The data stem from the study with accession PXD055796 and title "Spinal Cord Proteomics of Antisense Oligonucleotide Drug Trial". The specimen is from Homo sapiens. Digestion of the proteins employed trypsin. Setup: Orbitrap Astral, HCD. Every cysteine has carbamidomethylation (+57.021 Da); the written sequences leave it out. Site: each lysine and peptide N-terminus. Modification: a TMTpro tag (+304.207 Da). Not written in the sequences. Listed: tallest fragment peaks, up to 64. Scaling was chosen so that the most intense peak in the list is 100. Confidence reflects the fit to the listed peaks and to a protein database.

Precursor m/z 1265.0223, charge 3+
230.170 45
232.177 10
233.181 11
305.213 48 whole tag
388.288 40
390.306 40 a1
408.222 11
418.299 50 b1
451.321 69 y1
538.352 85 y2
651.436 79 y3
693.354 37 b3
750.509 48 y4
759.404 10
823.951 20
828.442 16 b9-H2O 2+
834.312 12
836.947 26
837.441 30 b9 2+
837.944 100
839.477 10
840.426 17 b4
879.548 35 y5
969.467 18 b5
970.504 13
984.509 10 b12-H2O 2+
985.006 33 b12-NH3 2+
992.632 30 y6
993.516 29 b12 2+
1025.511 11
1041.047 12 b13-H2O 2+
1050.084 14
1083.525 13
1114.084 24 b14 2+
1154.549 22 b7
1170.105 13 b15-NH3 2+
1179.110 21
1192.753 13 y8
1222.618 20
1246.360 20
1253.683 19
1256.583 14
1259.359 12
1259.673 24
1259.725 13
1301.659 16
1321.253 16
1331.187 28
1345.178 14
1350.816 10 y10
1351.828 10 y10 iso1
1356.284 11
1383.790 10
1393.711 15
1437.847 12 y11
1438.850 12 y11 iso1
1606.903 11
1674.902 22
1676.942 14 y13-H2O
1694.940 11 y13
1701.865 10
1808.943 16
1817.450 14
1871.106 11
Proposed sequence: ICDFENASKPQSIQESTGSIIEVLSK, 99%
Chemical formula: C147[13C]21H277N35[15N]6O54S; Monoisotopic mass: 3792.0437 Da; Matched intensity: 55%; Backbone bonds with an ion: 18 of 25; Organism: Homo sapiens; Precursor neutral mass: 3792.045 Da; Order not fixed by the main ion series: C2-D3, N6-A7, S8-K9, P10-S12, T17-G18, S19-I20